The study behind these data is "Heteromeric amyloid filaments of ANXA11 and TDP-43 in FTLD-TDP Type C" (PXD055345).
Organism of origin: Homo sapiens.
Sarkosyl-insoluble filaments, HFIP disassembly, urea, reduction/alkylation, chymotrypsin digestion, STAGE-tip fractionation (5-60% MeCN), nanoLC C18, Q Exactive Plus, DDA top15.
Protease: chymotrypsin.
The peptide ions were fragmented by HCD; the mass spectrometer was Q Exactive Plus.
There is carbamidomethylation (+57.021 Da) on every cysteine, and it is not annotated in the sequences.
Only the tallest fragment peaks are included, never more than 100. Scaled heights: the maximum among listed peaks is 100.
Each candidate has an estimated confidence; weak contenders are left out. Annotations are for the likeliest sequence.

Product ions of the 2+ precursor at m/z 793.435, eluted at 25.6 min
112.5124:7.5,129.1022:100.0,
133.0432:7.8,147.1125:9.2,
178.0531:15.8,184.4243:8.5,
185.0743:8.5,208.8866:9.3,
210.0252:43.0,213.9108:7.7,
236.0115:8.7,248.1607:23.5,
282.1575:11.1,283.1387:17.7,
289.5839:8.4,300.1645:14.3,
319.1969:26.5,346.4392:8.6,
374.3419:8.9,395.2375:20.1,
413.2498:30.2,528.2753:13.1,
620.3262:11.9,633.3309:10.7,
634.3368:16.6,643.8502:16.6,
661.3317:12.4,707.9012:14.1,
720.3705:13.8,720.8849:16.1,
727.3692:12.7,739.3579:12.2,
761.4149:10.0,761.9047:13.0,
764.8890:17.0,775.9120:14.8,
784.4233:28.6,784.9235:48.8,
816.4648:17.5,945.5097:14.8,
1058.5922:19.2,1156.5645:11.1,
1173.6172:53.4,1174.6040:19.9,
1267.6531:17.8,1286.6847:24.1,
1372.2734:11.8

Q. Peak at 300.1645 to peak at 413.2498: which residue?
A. The gap amounts to 113.0853; the matching residue is leucine or isoleucine (L/I) at residue mass 113.0841.

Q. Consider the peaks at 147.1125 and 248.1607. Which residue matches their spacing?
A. Gap: 101.0482 | Match: threonine (T) | Residue mass: 101.0477

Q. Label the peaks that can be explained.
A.
y1+: 147.1125
y2+: 248.1607
y3+: 319.1969
y7+: 816.4648
y8+: 945.5097
y9+: 1058.5922
y10+: 1173.6172
y11+: 1286.6847
y11++: 643.8502
y12++: 707.9012
b3+: 300.1645
b4+: 413.2498
b5+: 528.2753
b11+: 1267.6531
b11++: 634.3368
b13++: 720.3705
y1-H2O+: 129.1022
b3-H2O+: 282.1575
b3-NH3+: 283.1387
b4-H2O+: 395.2375
precursor-H2O++: 784.4233
precursor-NH3++: 784.9235

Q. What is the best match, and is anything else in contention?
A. GNKIDLENRQVATK
P(correct): 0.99